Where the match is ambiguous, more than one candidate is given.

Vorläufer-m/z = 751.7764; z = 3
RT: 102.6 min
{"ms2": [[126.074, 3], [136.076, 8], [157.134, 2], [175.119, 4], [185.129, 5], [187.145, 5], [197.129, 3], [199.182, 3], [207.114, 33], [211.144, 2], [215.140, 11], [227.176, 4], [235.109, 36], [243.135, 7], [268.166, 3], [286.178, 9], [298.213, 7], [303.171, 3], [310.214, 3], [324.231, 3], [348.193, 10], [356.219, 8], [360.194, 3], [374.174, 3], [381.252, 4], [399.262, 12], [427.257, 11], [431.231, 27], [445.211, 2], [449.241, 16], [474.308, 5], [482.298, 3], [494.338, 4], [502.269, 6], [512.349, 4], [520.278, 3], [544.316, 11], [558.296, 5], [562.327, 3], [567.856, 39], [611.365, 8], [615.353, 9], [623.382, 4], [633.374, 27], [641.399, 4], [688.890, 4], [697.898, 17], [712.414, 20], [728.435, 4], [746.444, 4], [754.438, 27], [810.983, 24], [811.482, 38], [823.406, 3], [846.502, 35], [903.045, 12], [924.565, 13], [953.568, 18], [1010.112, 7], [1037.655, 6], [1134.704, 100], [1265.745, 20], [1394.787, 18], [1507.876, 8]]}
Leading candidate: AYITIALLEMPLLVTHSIVR [secure, 99%]
Chemical formula: C105H177N25O27S
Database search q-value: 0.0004
Peptide ends: one end was not made by the enzyme
Residues the ladder does not order: A1-Y2, S17-V19
Peak labels:
m/z 175.119: y1
m/z 474.308: y4
m/z 611.365: y5
m/z 712.414: y6
m/z 811.482: y7
m/z 924.565: y8
m/z 1037.655: y9
m/z 1134.704: y10
m/z 567.856: y10 2+
m/z 1265.745: y11
m/z 633.374: y11 2+
m/z 1394.787: y12
m/z 697.898: y12 2+
m/z 1507.876: y13
m/z 754.438: y13 2+
m/z 810.983: y14 2+
m/z 846.502: y15 2+
m/z 903.045: y16 2+
m/z 953.568: y17 2+
m/z 1010.112: y18 2+
m/z 235.109: b2
m/z 348.193: b3
m/z 449.241: b4
m/z 562.327: b5
m/z 746.444: b7
m/z 688.890: y12-H2O 2+
m/z 431.231: b4-H2O
m/z 544.316: b5-H2O
m/z 615.353: b6-H2O
m/z 728.435: b7-H2O
m/z 207.114: a2
m/z 157.134: IA-CO internal
m/z 185.129: IA internal
m/z 187.145: IT-CO internal
m/z 197.129: IT-H2O internal
m/z 199.182: LL-CO internal
m/z 211.144: PL internal
m/z 215.140: IT internal
m/z 227.176: LL internal
m/z 243.135: LE internal
m/z 268.166: TIA-H2O internal
m/z 286.178: TIA internal
m/z 298.213: IAL internal
m/z 324.231: PLL internal
m/z 356.219: LLE internal
m/z 374.174: LEM internal
m/z 399.262: ITIA internal
m/z 427.257: ALLE internal
m/z 136.076: immonium Y

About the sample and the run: Digestion protease: trypsin. Recorded with HCD fragmentation (instrument: Orbitrap Fusion Lumos).